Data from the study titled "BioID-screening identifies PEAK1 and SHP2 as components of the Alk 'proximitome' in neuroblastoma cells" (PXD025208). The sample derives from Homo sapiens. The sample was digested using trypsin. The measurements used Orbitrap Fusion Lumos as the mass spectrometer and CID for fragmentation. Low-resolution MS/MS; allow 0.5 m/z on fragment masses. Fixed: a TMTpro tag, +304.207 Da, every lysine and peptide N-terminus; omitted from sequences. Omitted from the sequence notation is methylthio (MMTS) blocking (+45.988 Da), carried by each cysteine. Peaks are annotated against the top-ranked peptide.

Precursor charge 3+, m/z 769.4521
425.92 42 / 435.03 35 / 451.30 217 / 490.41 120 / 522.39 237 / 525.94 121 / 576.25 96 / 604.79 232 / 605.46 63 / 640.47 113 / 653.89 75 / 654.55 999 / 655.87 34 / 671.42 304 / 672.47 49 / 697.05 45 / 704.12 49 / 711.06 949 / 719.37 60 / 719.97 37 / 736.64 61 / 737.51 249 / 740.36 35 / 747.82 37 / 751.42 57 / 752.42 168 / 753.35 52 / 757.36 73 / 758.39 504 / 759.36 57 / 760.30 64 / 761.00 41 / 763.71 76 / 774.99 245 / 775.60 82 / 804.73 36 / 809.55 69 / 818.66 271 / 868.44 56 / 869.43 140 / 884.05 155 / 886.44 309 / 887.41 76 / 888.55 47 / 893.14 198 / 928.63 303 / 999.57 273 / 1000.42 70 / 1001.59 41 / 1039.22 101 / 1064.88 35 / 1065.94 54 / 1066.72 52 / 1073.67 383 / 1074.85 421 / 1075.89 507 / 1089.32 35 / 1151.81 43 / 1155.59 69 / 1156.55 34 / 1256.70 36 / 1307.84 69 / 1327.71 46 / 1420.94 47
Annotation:
| m/z | ion |
|---|---|
| 654.55 | b7++ |
| 711.06 | b8++ |
| 758.39 | y4 |
| 886.44 | y5 |
| 671.42 | y3 |
| 928.63 | b12++ |
| 999.57 | y6 |
| 818.66 | b10++ |
| 737.51 | b1 |
| 774.99 | b9++ |
| 522.39 | y2 |
| 604.79 | b6++ |
| 451.30 | y1 |
| 893.14 | b11++ |
| 884.05 | b11-H2O++ |
| 869.43 | y5-NH3 |
| 525.94 | b4++ |
| 490.41 | b3++ |
| 576.25 | b5++ |
| 887.41 | y5 13C |
| 1000.42 | y6 13C |
| 1155.59 | y8 |
| 1307.84 | b7 |
| 759.36 | y4 13C |
| 868.44 | y5-H2O |
| 672.47 | y3 13C |
| 1420.94 | b8 |
| 1327.71 | y10 |
| 1151.81 | b5 |
| 425.92 | b2++ |
| 1256.70 | y9 |
| 740.36 | y4-H2O |
| 1156.55 | y8 13C |
Candidate peptides:
1) KIEATGVIQSCAK (prob. 99%)
Mods: only the fixed ones | Theoretical neutral mass: 2305.3319 Da | Matched intensity: 69% | Source protein: Pericentriolar material 1 protein (PCM1, Q15154) | Protein's organism: Homo sapiens | Precursor neutral mass: 2305.334 Da